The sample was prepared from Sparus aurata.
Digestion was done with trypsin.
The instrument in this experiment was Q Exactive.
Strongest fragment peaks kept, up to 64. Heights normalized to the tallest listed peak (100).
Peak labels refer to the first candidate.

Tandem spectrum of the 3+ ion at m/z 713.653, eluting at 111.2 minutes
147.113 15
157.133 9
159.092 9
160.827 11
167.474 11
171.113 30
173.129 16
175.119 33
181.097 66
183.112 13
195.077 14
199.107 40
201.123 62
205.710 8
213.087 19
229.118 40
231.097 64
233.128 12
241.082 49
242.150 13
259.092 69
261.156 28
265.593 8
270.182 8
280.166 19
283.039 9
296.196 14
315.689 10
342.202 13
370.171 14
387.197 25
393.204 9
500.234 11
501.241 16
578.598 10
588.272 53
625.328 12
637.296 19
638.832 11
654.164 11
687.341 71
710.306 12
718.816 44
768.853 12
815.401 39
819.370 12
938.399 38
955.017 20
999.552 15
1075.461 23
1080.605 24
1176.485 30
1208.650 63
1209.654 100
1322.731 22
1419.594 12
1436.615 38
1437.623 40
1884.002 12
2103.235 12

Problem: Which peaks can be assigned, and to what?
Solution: y1 (147.113), imm W (159.092), a2 (231.097), b2-H2O (241.082), b2 (259.092), y2 (261.156), y14 3+ (578.598), y5 (637.296), y11-NH3 2+ (710.306), y11 2+ (718.816), y7 (938.399), y8 (1075.461), y11-NH3 (1419.594), y11 (1436.615), y11 iso1 (1437.623)

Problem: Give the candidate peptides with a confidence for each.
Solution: {"EEFPTVPYTHWDFNDNK": "99%"}
Apparently also in the isolation window: DILLRPELEEIQVSNPDR/3 at m/z 712.71, with y1 (175.119), b2 (229.118), b3 (342.202), y3 (387.197), y4 (501.241), y5 (588.272), y6 (687.341), y7 (815.401), b10 (1208.650)